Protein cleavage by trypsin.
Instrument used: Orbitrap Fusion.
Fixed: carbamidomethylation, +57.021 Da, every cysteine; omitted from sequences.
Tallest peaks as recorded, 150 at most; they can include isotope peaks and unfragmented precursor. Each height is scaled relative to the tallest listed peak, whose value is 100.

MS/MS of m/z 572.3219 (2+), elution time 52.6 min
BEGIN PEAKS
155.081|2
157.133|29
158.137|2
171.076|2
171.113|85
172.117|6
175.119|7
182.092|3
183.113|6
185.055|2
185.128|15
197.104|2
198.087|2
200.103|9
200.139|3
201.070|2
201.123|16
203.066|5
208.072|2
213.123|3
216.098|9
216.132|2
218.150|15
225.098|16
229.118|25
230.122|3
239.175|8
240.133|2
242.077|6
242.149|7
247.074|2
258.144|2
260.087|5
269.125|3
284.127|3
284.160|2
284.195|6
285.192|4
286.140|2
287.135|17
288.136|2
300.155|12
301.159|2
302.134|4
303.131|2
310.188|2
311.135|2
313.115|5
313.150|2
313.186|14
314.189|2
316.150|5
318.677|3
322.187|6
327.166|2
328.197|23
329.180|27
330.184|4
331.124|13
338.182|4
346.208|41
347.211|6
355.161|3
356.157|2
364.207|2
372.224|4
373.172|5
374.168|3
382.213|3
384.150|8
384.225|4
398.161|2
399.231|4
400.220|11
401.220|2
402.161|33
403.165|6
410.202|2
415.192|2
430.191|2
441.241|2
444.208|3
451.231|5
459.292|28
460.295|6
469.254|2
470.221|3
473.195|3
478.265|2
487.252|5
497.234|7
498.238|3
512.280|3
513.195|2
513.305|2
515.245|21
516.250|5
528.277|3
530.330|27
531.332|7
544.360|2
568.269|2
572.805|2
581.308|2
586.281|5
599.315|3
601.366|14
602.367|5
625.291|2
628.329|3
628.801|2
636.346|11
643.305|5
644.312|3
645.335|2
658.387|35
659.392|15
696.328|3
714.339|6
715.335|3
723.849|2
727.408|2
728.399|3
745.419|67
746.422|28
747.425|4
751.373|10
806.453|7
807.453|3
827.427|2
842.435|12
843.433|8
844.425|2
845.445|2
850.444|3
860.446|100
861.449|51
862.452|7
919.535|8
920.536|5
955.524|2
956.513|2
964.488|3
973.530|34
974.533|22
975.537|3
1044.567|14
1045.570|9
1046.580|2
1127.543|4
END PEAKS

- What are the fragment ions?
  y2 = 218.150 | y3 = 346.208 | y4 = 459.292 | y5 = 530.330 | y6 = 601.366 | y7 = 658.387 | y8 = 745.419 | y9 = 860.446 | y10 = 973.530 | y11 = 1044.567 | b2 = 171.113 | b3 = 284.195 | y2-H2O = 200.139 | y2-NH3 = 201.123 | y3-H2O = 328.197 | y3-NH3 = 329.180 | y5-NH3 = 513.305 | y8-H2O = 727.408 | y8-NH3 = 728.399 | y8-H2O++ = 364.207 | y9-H2O = 842.435 | y10-H2O = 955.524 | y10-NH3 = 956.513 | y10-H2O++ = 478.265 | internal AI-CO = 157.133 | internal DS-H2O = 185.055 | internal AI = 185.128 | internal SGA-H2O = 198.087 | internal QA = 200.103 | internal DS = 203.066 | internal SGA = 216.098 | internal ID = 229.118 | internal DSG-H2O = 242.077 | internal IQ = 242.149 | internal DSG = 260.087 | internal SGAA = 287.135 | internal AID = 300.155 | internal AIQ = 313.186 | internal IDS = 316.150 | internal DSGA = 331.124 | internal IDSG = 373.172 | internal AAIQ = 384.225 | internal AI-CO isotope = 158.137 | b2 isotope = 172.117 | internal ID isotope = 230.122 | internal SGAA isotope = 288.136 | internal AID isotope = 301.159 | internal AIQ isotope = 314.189 | y3-NH3 isotope = 330.184 | y3 isotope = 347.211 | y4 isotope = 460.295 | y5 isotope = 531.332 | y6 isotope = 602.367 | y7 isotope = 659.392 | y8 isotope = 746.422 | y8 2nd isotope = 747.425 | y9-H2O isotope = 843.433 | y9 isotope = 861.449 | y9 2nd isotope = 862.452 | y10 isotope = 974.533 | y10 2nd isotope = 975.537 | y11 isotope = 1045.570 | y11 2nd isotope = 1046.580

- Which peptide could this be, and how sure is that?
  VAIDSGAAIQAK, near certain

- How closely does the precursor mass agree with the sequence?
  -0.3 ppm, based on a calculated m/z of 572.3220.